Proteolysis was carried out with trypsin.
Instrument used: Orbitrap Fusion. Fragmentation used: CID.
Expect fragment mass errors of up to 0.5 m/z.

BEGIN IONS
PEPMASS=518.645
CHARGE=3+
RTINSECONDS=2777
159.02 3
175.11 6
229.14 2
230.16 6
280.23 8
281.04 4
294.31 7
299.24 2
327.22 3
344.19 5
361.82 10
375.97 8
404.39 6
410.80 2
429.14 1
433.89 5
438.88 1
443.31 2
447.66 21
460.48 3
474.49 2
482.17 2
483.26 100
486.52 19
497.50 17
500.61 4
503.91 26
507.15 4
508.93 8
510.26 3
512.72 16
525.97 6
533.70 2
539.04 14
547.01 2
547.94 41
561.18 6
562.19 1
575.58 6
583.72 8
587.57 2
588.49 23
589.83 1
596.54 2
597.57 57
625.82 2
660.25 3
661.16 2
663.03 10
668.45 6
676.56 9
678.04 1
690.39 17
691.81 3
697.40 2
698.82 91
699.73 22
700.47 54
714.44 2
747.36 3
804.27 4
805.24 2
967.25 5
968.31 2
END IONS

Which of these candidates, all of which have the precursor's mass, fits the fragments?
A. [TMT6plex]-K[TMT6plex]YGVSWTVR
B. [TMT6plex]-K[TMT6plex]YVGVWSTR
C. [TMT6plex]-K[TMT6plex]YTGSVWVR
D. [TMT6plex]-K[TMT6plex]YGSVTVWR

[TMT6plex]-K[TMT6plex]YGSVTVWR, option D. b and y ions that find a matching peak: 12 for A, 8 for B, 11 for C and 18 for D.

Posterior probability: 99%
Fragment ions: W immonium at 159.02, y1 at 175.11, b1^2 at 294.31, y2-17 at 344.19, b2^2 at 375.97, b3^2 at 404.39, b4^2 at 447.66, b5^2 at 497.50, precursor-18^3 at 512.72, b6-18^2 at 539.04, b6^2 at 547.94, y4 at 561.18, y4 M+1 at 562.19, b1 at 587.57, b7-18^2 at 588.49, b7^2 at 597.57, y5 at 660.25, y5 M+1 at 661.16, b8^2 at 690.39, y6 at 747.36